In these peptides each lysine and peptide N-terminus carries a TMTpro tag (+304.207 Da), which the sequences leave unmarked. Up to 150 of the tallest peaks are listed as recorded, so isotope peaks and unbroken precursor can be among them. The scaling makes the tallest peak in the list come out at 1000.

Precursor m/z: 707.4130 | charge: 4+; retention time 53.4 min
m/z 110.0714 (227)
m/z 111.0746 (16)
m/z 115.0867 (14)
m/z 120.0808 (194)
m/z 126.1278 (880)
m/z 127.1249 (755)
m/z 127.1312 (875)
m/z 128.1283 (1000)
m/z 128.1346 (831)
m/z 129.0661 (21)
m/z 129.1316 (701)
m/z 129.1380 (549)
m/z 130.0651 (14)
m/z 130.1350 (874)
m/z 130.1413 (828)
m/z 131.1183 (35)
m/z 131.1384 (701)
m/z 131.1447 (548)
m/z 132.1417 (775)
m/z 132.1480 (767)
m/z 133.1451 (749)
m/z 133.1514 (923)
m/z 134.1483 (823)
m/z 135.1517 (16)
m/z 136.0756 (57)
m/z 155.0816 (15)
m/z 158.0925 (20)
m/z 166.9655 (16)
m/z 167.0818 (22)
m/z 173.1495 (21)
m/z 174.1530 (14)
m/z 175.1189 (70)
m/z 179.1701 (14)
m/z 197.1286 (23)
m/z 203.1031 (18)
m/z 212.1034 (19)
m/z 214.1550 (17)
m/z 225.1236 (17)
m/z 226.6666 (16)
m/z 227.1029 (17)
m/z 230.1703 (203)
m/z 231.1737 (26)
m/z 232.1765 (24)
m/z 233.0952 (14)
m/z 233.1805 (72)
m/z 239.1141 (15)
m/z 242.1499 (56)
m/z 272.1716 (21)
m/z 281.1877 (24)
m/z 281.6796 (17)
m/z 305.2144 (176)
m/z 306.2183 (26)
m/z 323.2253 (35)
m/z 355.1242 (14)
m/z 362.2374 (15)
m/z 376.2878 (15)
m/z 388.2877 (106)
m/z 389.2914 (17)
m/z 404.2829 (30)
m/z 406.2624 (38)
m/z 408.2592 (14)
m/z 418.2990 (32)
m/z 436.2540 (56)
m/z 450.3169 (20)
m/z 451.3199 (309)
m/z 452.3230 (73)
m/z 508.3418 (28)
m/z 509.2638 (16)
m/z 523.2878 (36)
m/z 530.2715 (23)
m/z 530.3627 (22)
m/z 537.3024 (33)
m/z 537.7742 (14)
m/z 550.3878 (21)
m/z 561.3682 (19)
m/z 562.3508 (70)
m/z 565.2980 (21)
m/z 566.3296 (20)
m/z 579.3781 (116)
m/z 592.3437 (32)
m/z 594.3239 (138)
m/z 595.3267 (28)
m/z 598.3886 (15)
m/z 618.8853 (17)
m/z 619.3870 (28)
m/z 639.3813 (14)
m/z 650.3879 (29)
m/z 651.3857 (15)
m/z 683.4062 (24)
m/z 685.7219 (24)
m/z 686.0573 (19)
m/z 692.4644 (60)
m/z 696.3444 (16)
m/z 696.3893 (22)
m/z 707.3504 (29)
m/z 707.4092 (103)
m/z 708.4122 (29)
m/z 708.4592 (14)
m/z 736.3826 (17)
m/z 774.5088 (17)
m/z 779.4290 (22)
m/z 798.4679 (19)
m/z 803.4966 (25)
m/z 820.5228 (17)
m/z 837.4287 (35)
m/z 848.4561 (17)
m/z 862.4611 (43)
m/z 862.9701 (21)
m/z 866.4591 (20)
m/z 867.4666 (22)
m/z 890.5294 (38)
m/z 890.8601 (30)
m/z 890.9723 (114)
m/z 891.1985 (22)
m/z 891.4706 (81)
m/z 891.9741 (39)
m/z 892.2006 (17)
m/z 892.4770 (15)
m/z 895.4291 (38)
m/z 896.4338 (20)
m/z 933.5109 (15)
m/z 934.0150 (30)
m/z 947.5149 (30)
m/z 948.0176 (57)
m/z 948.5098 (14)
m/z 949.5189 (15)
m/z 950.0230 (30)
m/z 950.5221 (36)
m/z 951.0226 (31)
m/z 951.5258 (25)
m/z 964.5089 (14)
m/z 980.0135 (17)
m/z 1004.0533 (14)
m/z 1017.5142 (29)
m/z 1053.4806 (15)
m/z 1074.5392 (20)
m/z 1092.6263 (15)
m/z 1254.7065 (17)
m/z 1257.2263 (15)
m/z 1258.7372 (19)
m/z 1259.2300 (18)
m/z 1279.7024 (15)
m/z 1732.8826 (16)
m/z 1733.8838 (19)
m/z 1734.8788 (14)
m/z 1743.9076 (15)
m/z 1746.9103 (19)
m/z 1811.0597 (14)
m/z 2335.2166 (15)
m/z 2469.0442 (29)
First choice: MSALPKEQDDGILQIQK (prob. 99%)
Intensity explained: 83%
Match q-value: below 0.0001
From protein: Myotubularin-related protein 12 (MTMR12, Q9C0I1)
Protein positions: 278-294
Species: Homo sapiens
Order not fixed by the main ion series: L4-K6, Q8-D10
Fragment assignments: reporter 126.1278 | reporter 127.1249 | reporter 127.1312 | reporter 128.1283 | reporter 128.1346 | reporter 129.1316 | reporter 129.1380 | reporter 130.1350 | reporter 130.1413 | reporter 131.1384 | reporter 131.1447 | reporter 132.1417 | reporter 132.1480 | reporter 133.1451 | reporter 133.1514 | reporter 134.1483 | reporter 135.1517 | y2-NH3++ 281.6796 | cleaved tag 305.2144 | cleaved tag iso1 306.2183 | a1 408.2592 | b1 436.2540 | y1 451.3199 | y1 iso1 452.3230 | b2 523.2878 | y2-H2O 561.3682 | y2-NH3 562.3508 | a3 566.3296 | y2 579.3781 | b3 594.3239 | b3 iso1 595.3267 | b6++ 618.8853 | b7++ 683.4062 | y3 692.4644 | parent++++ 707.4092 | y4-NH3 803.4966 | y4 820.5228 | b10++ 862.4611 | b10++ iso1 862.9701 | b11++ 890.9723 | b11++ iso1 891.4706 | b11++ iso2 891.9741 | b11++ iso3 892.4770 | b12++ 947.5149 | b12++ iso1 948.0176 | b13++ 1004.0533 | internal PKEQDD 1017.5142

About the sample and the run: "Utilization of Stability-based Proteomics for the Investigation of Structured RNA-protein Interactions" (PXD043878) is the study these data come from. The sample analysed here came from Homo sapiens. Digestion was done with trypsin. These are HCD spectra acquired on Orbitrap Exploris 480.